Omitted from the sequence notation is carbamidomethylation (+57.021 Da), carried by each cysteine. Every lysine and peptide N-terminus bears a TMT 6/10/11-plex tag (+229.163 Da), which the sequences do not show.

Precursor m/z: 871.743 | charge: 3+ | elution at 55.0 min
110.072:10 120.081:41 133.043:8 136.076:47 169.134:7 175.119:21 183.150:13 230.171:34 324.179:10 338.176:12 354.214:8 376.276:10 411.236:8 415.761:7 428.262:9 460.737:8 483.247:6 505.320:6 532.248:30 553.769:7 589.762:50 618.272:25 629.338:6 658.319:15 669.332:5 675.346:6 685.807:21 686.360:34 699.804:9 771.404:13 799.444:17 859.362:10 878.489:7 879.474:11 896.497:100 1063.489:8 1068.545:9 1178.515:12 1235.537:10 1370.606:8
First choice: RCELCDDGYFGDPLGSNGPVR - 0.99
Modified residues: only the fixed ones; Elemental formula: C107[13C]4H170N31[15N]O37S2; Theoretical neutral mass: 2612.1951 Da; Explained intensity: 83%; Backbone bonds with an ion: 12 of 20; Neutral mass: 2612.207 Da; Stretches of unproven order: R1-E3, L4-D6, G11-D12, S16-N17, G18-V20
Explained peaks:
ion	m/z
Imm-F	120.08
Imm-C(cam)	133.04
Imm-Y	136.08
y1	175.12
cleaved tag	230.17
b3++	338.18
y3-NH3	354.21
y4-NH3	411.24
y4	428.26
b6++	532.25
b7++	589.76
b8++	618.27
y6	629.34
b3-NH3	658.32
y7-NH3	669.33
b3	675.35
y7	686.36
b9++	699.80
b4-NH3	771.40
y8	799.44
b12++	859.36
y9-H2O	878.49
y9-NH3	879.47
y9	896.50
b6	1063.49
y11	1068.55
b7	1178.52
b8	1235.54

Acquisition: The sample is from Mus musculus. Experimental condition: material: skeletal muscle. The protein sample was treated with trypsin for digestion. Instrument = Q Exactive HF.